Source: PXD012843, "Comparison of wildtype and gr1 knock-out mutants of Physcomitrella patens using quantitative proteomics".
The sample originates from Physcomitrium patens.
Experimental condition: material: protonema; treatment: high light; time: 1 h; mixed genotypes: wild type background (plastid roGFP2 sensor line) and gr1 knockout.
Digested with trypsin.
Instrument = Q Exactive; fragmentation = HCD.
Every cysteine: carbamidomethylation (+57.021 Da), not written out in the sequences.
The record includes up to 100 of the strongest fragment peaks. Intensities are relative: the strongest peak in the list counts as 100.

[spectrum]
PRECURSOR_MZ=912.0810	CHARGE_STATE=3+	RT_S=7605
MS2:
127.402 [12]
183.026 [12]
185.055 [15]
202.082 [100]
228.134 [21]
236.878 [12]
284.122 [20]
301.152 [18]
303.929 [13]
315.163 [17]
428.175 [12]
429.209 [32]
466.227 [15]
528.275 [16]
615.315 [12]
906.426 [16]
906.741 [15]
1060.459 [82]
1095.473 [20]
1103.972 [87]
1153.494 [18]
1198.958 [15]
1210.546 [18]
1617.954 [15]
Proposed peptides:
1. SNLNVSPDATVEEDEVEEETEKDR | 0.90
Elemental formula: C110H176N30O51
Calculated mass: 2733.2101 Da
Error: +4.1 ppm
Bonds covered: 6 of 23
Protein's organism: Physcomitrium patens
Neutral mass: 2733.221 Da
Order taken from the database: S1-N2, P7-E17, E18-R24
Peak assignments: y7 at 906.426, y18++ at 1060.459, y19++ at 1103.972, y20++ at 1153.494, y21++ at 1210.546, b2 at 202.082, b3 at 315.163, b4 at 429.209, b5 at 528.275, b6 at 615.315, y19-NH3++ at 1095.473, b2-NH3 at 185.055, NL internal at 228.134, PDA internal at 284.122, NVS internal at 301.152